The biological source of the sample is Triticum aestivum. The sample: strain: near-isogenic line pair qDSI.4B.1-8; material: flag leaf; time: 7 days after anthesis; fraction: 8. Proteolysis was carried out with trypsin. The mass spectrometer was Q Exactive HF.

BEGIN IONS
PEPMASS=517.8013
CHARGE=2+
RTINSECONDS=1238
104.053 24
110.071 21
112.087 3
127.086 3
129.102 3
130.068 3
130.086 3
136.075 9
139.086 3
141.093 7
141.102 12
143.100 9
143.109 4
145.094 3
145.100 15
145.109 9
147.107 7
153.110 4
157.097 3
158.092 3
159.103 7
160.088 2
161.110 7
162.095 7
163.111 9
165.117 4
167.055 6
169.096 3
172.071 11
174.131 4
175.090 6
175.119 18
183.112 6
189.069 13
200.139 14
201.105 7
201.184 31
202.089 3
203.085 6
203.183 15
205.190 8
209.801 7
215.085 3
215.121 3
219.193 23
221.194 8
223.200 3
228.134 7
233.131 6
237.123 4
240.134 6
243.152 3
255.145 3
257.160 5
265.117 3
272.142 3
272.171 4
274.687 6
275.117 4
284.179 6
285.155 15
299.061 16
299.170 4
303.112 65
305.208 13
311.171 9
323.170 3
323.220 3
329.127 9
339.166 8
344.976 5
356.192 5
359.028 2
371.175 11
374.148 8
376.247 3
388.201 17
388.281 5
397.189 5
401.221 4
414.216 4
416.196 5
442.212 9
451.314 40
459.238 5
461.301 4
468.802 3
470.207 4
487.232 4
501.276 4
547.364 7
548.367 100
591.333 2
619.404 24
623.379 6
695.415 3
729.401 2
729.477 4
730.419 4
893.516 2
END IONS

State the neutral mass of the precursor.
Evaluating 2 × (m/z − 1.00728) gives 1033.588 Da.

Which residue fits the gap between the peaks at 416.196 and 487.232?
Gap: 71.036 | Match: alanine (A) | Residue mass: 71.037

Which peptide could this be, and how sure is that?
MGNIAPK[iTRAQ8plex]
Confidence in the match: fairly high, 90%

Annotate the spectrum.
imm(M) 104.053; b2 189.069; a3 275.117; internal GNI 285.155; internal NIA 299.170; b3 303.112; internal GNIA 356.192; a4 388.201; b4 416.196; y1 451.314; a5 459.238; b5-NH3 470.207; b5 487.232; y2 548.367; y3 619.404

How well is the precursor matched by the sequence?
The computed m/z is 517.8021; the error is therefore -1.6 ppm.